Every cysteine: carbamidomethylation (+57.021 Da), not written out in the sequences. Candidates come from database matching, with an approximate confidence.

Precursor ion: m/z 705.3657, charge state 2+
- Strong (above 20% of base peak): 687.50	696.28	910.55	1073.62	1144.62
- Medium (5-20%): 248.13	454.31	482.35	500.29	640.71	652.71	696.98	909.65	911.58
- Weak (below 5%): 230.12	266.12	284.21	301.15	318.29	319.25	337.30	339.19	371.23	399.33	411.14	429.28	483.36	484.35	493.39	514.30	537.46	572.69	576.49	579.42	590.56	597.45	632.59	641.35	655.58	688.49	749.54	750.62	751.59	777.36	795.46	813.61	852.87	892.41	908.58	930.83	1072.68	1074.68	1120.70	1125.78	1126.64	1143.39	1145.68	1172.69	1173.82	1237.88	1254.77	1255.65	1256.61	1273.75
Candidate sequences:
1) EK[Label:13C(6)15N(2)]AYPSELSGGQK[Label:13C(6)15N(2)] - 0.99
Mods: a heavy SILAC label on K2 and a heavy SILAC label on K13 | Chemical formula: C48[13C]12H96N12[15N]4O22 | Mass error: -0.0 ppm | Explained intensity: 66% | From protein: Methionine import ATP-binding protein MetN 2 (metN2, Q99VG8) | Organism: Staphylococcus aureus
Peak identities: 484.35 = y5, 910.55 = y9, 1073.62 = y10, 537.46 = y10 2+, 1144.62 = y11, 337.30 = b3, 500.29 = b4, 1255.65 = b12, 1126.64 = y11-H2O, 319.25 = b3-H2O, 482.35 = b4-H2O, 908.58 = b8-H2O, 909.65 = b8-NH3, 696.28 = parent-H2O 2+, 911.58 = y9 13C, 1074.68 = y10 13C, 1145.68 = y11 13C, 1256.61 = b12 13C

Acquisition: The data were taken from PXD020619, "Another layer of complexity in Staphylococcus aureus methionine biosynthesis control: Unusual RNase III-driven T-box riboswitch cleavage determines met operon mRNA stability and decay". Species: Staphylococcus aureus subsp. aureus str. Newman. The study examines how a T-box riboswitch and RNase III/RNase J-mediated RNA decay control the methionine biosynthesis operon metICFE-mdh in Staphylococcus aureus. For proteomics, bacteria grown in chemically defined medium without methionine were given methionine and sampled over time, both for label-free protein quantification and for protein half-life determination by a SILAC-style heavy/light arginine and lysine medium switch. Sample conditions: strain: Newman; material: cells; medium: chemically defined medium without methionine; treatment: methionine addition after methionine deprivation; dose: 10 mM methionine. Digestion protease: trypsin. Expect fragment mass errors of up to 0.5 m/z.